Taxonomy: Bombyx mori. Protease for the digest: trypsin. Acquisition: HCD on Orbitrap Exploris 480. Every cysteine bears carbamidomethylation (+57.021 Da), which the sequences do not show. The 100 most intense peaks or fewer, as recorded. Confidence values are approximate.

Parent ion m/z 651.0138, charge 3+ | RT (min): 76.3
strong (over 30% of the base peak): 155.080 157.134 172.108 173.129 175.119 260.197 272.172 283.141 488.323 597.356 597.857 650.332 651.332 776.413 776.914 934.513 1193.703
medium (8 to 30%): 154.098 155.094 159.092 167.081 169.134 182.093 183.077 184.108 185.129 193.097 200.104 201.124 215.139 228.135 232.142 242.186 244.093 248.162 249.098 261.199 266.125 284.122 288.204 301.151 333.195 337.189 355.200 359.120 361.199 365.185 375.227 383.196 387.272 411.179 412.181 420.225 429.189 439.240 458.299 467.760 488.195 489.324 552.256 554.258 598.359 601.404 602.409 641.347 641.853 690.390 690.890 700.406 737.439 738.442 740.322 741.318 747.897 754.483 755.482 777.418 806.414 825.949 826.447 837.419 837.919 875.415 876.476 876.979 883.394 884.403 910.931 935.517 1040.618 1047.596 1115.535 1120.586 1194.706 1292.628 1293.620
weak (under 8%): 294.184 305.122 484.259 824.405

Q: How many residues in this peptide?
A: It has 19 residues.

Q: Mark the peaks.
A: a2 (172.108) | b2-18 (182.093) | b2-17 (183.077) | b2 (200.104) | y2-18 (242.186) | internal GDA (244.093) | y2 (260.197) | y2 M+1 (261.199) | b3-18 (283.141) | b3-17 (284.122) | b3 (301.151) | internal GDAD (359.120) | y3 (375.227) | b4-17 (383.196) | internal PANR (439.240) | b6-18 (554.258) | y11(2+) (597.356) | y11(2+) M+1 (597.857) | y11(2+) M+2 (598.359) | y13(2+) (690.390) | y13(2+) M+1 (690.890) | b8-18 (740.322) | b8-18 M+1 (741.318) | y14(2+) (747.897) | y15(2+) (776.413) | y15(2+) M+1 (776.914) | y15(2+) M+2 (777.418) | y16(2+) (825.949) | y16(2+) M+1 (826.447) | b17-18(2+) (837.419) | b17-18(2+) M+1 (837.919) | y17(2+) (876.476) | y17(2+) M+1 (876.979) | y11 (1193.703) | y11 M+1 (1194.706)

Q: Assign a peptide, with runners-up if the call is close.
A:
#1 QATVGDADPANRPGLLDLK (very strong)

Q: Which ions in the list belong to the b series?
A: b2 and b3.